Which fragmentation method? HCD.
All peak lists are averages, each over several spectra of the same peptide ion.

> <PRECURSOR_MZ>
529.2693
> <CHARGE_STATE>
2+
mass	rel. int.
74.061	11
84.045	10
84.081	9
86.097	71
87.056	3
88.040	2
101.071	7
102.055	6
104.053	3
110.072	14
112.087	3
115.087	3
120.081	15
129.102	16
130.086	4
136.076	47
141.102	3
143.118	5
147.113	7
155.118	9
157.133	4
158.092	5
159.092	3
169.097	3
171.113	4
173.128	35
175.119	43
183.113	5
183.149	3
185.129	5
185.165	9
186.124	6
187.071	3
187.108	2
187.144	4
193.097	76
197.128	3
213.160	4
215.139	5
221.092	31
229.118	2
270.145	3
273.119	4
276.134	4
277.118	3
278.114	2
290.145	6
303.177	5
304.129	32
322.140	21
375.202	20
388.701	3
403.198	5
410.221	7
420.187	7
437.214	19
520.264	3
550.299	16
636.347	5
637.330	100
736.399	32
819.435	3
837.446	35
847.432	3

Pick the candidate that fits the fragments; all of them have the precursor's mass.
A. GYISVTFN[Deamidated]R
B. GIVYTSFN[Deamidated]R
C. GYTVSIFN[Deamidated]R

Result: C, GYTVSIFN[Deamidated]R. b and y ions matched in the spectrum: 7 for A, 4 for B and 9 for C.

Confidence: secure
Fragment assignments: imm T at 74.06, imm L/I at 86.10, imm R-17 at 112.09, imm F at 120.08, imm Y at 136.08, y1-17 at 158.09, int(VS-18) at 169.10, y1 at 175.12, int(VS) at 187.11, a2 at 193.10, b2 at 221.09, y2-17 at 273.12, y2 at 290.15, b3-18 at 304.13, b3 at 322.14, b4-18 at 403.20, y7-18(2+) at 410.22, y3-17 at 420.19, y3 at 437.21, prec-18(2+) at 520.26, y4 at 550.30, y5 at 637.33, y6 at 736.40, y7-18 at 819.44, y7 at 837.45